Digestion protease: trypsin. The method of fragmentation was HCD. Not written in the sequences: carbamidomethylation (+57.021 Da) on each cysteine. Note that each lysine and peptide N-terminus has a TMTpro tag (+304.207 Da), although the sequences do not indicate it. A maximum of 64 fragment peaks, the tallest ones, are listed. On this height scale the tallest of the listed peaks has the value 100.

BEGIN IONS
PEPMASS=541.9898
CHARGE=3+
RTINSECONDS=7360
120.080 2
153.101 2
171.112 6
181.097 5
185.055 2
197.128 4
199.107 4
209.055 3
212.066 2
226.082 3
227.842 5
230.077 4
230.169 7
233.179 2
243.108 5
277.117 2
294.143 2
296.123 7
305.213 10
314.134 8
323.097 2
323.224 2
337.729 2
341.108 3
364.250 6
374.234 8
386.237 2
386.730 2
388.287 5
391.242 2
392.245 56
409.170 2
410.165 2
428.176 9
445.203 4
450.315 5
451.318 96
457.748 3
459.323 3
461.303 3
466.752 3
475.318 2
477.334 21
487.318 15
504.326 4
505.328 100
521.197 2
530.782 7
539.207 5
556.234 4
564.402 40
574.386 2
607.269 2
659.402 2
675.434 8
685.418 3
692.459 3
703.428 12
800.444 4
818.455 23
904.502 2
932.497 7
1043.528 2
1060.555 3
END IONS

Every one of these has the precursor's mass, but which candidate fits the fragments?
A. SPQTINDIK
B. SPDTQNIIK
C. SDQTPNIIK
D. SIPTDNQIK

(D)

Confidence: firm
Fragment assignments:
internal-PT-CO 171.112
internal-PT-H2O 181.097
internal-PT 199.107
internal-DN 230.077
internal-NQ 243.108
internal-PTD-H2O 296.123
cleaved tag 305.213
internal-PTD 314.134
a1 364.250
b1 392.245
internal-PTDN 428.176
y1 451.318
a2 477.334
b2-H2O 487.318
b2 505.328
internal-PTDNQ 556.234
y2 564.402
a3 574.386
y3-NH3 675.434
b4-H2O 685.418
y3 692.459
b4 703.428
b5-H2O 800.444
b5 818.455
y5-NH3 904.502
b6 932.497
b7-NH3 1043.528
b7 1060.555